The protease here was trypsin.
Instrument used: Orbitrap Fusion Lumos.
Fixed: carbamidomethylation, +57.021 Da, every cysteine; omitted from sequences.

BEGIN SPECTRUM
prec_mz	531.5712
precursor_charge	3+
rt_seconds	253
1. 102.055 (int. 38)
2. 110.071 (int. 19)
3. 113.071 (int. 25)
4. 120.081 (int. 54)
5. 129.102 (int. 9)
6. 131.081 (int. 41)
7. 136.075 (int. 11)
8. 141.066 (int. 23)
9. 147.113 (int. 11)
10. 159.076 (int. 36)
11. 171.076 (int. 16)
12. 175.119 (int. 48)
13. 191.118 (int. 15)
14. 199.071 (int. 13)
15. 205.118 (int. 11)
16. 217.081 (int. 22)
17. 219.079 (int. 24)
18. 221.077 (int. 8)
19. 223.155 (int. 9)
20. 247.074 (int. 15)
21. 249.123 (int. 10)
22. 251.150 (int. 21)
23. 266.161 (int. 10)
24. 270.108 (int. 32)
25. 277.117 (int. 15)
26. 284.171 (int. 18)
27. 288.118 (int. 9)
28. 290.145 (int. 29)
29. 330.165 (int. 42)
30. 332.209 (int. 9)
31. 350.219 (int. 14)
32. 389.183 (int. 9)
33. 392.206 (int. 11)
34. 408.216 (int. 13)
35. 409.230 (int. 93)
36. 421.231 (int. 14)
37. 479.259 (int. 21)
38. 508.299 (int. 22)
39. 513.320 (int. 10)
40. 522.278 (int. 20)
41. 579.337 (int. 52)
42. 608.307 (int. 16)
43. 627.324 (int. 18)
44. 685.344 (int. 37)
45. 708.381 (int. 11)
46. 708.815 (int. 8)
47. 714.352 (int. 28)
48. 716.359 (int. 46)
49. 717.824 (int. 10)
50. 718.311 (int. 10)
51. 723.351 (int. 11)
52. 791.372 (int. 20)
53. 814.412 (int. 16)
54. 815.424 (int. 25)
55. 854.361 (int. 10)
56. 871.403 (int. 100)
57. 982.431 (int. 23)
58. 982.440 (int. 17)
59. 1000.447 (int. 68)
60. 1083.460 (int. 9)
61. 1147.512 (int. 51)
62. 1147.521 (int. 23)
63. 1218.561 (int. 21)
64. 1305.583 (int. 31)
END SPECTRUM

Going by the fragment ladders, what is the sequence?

Neutral mass 1591.692 Da (precursor m/z 531.5712, 3+).

y series from the C-terminal end, starting value H2O + H+ (19.018):
y1 147.113: +128.095 = K
y2 284.171: +137.058 = H
y3 421.231: +137.060 = H
y4 522.278: +101.047 = T
y5 685.344: +163.066 = Y
y7 871.403: +186.059 = perhaps A + D, or E + G (order unknown)
y8 1000.447: +129.044 = E
y9 1147.521: +147.074 = F
y10 1218.561: +71.040 = A
y11 1305.583: +87.022 = S
What is left from the last y ion to MH+: 287.12 = perhaps T + W (order unknown)

b series (read from the N-terminus; start 1.007, a proton):
b2 159.076: +158.069 = perhaps A + S, or G + T (order unknown)
b3 288.118: +129.042 = E

What the steps support is [158.069]ESAFE[186.059]YTHHK; they leave the rest open.

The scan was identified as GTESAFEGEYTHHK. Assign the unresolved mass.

158.069 Da is GT, whose residues add up to 158.069.
186.059 Da is GE, whose residues add up to 186.064.
Its calculated mass is 1591.690 Da, and the precursor gives 1591.692.

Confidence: very strong
Fragment matches: y1 = 147.11, y2 = 284.17, y3 = 421.23, y4 = 522.28, y5 = 685.34, y7 = 871.40, y8 = 1000.45, y9 = 1147.52, y10 = 1218.56, y11 = 1305.58, y12^2 = 717.82, b2 = 159.08, b3 = 288.12, y1-H2O = 129.10, y2-H2O = 266.16, y8-H2O = 982.44, y12-H2O^2 = 708.82, b2-H2O = 141.07, b3-H2O = 270.11, a2 = 131.08, immonium E = 102.06, immonium H = 110.07, immonium F = 120.08, immonium Y = 136.08